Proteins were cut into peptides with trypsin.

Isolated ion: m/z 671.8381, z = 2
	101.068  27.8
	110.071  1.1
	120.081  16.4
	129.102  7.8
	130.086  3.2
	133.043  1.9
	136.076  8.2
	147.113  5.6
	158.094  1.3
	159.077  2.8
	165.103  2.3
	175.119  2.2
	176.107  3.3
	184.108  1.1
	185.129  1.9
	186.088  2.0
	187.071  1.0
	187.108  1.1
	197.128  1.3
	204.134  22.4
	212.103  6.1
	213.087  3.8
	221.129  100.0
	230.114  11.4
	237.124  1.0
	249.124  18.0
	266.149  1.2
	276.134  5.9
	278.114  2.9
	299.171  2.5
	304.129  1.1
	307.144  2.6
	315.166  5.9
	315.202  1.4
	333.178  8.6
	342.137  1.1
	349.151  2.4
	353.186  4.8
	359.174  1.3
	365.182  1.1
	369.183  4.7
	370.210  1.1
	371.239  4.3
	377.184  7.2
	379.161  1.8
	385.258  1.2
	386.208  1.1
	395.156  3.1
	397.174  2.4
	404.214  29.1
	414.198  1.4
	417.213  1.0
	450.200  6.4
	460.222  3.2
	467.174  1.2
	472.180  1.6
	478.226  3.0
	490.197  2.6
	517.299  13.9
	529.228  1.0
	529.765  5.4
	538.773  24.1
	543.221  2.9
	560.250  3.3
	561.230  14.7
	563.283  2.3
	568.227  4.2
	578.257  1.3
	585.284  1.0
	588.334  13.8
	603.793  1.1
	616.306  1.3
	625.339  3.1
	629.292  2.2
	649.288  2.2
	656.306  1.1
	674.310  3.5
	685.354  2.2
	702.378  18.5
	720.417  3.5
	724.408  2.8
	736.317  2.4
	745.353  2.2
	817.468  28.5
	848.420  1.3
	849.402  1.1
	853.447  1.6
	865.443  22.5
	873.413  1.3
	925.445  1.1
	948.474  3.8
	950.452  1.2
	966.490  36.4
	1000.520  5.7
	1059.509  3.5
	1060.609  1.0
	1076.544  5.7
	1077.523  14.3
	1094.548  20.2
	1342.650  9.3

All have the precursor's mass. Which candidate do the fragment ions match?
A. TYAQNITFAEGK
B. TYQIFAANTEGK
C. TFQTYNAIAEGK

C
The number of matched b and y ions is 5 for A, 3 for B and 13 for C.

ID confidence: confident
Peak labels:
221.129 → a2
966.490 → y9
404.214 → y4
538.773 → y10-H2O²⁺
865.443 → y8
204.134 → y2
1094.548 → y10
702.378 → y7
249.124 → b2
120.081 → immonium F
1077.523 → y10-NH3
517.299 → y5
588.334 → y6
230.114 → internal-QT
333.178 → y3
136.076 → immonium Y
129.102 → y1-H2O
377.184 → b3
450.200 → internal-TYNA
212.103 → internal-QT-H2O
315.166 → y3-H2O
276.134 → internal-FQ
1076.544 → y10-H2O
147.113 → y1
948.474 → y9-H2O
460.222 → b4-H2O
130.086 → y1-NH3
478.226 → b4
278.114 → internal-YN
159.077 → internal-EG-CO
299.171 → internal-NAI
349.151 → internal-YNA
685.354 → y7-NH3
186.088 → internal-NA
185.129 → internal-AI
379.161 → internal-TYN
359.174 → b3-H2O
848.420 → y8-NH3
158.094 → internal-NA-CO
187.108 → y2-NH3
386.208 → y4-H2O
370.210 → internal-NAIA
187.071 → internal-EG